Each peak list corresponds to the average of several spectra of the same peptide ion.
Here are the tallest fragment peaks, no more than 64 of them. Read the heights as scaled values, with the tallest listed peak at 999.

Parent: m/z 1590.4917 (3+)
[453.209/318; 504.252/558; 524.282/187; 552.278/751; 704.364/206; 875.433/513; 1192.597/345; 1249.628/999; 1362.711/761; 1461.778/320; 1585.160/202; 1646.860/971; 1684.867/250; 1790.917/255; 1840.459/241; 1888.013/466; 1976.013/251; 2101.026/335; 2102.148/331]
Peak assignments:
504.25	y6
704.36	y8
875.43	y10
1192.60	y13
1249.63	y14
1362.71	y15
1461.78	y16
1646.86	y19
1888.01	y22
1790.92	y38++
1840.46	y39++
453.21	b4-NH3
552.28	b5-NH3
Call: QVQNVSYGTIVNVRPVQIQGGDDSN(deam)VIGAIGGAVLGGFLGNTVGGGTGR (0.45); QVQNVSYGTIVN(deam)VRPVQIQGGDDSNVIGAIGGAVLGGFLGNTVGGGTGR (0.45)

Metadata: The specimen is from Escherichia coli. Fragmentation: HCD.